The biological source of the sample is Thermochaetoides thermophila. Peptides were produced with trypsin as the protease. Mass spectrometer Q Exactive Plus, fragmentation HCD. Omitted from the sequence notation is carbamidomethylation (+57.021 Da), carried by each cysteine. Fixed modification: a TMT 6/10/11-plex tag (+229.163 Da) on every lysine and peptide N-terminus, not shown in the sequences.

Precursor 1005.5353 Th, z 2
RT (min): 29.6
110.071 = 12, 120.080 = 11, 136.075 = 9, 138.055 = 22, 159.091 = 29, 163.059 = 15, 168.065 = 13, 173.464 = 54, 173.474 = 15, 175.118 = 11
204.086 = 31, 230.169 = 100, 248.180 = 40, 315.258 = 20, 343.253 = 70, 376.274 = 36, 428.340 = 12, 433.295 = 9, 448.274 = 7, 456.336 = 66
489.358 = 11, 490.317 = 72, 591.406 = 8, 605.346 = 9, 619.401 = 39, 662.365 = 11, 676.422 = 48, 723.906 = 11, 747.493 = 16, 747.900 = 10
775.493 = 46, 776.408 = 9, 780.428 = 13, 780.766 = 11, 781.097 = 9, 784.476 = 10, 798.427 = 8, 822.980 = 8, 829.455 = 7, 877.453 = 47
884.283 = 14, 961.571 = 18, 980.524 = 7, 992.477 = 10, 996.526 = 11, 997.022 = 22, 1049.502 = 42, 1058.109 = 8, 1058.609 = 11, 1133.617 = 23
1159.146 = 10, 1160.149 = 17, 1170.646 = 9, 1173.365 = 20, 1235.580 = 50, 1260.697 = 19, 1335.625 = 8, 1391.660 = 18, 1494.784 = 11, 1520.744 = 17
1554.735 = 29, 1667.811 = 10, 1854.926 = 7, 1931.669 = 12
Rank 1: LIYGVWGDTNGDGGK
Confidence: secure, 99%
Elemental formula: C85[13C]8H142N20[15N]2O27 | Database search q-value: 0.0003 | Protein: Endo-chitosanase (CTHT_0036340, G0S7C3) | Position in protein: 170-184 | Taxon: Chaetomium thermophilum | Precursor neutral mass: 2009.056 Da | Order taken from the database: none
Labelled peaks: {"136.08": "imm. Y", "159.09": "imm. W", "230.17": "whole tag", "315.26": "a1", "343.25": "b1", "376.27": "y1", "428.34": "a2", "433.30": "y2", "456.34": "b2", "490.32": "y3", "591.41": "a3", "605.35": "y4", "619.40": "b3", "662.37": "y5", "676.42": "b4", "747.49": "a5", "775.49": "b5", "776.41": "y6", "877.45": "y7", "961.57": "b6", "992.48": "y8", "996.53": "prec-H2O^2", "997.02": "prec-NH3^2", "1049.50": "y9", "1133.62": "b8", "1235.58": "y10", "1391.66": "y12", "1520.74": "b12", "1554.74": "y13", "1667.81": "y14"}